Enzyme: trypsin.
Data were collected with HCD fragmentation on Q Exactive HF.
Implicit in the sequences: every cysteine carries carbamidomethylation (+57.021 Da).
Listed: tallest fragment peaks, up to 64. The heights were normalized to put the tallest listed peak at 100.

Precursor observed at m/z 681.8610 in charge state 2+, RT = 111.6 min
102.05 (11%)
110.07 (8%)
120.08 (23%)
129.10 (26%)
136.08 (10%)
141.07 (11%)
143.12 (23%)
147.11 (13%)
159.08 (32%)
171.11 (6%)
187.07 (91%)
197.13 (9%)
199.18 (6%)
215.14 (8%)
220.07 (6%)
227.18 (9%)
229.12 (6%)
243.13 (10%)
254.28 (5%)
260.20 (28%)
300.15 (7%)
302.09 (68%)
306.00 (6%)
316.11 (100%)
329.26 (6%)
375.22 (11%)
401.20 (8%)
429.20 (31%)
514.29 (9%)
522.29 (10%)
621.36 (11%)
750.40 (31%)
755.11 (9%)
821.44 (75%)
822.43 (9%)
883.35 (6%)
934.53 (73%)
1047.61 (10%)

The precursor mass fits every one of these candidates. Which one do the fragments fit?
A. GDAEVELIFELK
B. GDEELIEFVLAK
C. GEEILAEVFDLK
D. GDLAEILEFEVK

It's C: GEEILAEVFDLK. Tally of matched b and y ions: 2 for A, 2 for B, 12 for C and 3 for D.

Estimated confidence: firm
Fragment matches: 102.05 is Imm-E, 120.08 is Imm-F, 129.10 is y(1)-H2O, 147.11 is y(1), 159.08 is a(2), 187.07 is b(2), 199.18 is internal IL-CO, 215.14 is internal EI-CO, 227.18 is internal IL, 229.12 is internal EV, 243.13 is internal EI, 260.20 is y(2), 300.15 is internal AEV, 316.11 is b(3), 375.22 is y(3), 401.20 is a(4), 429.20 is b(4), 522.29 is y(4), 621.36 is y(5), 750.40 is y(6), 821.44 is y(7), 934.53 is y(8), 1047.61 is y(9)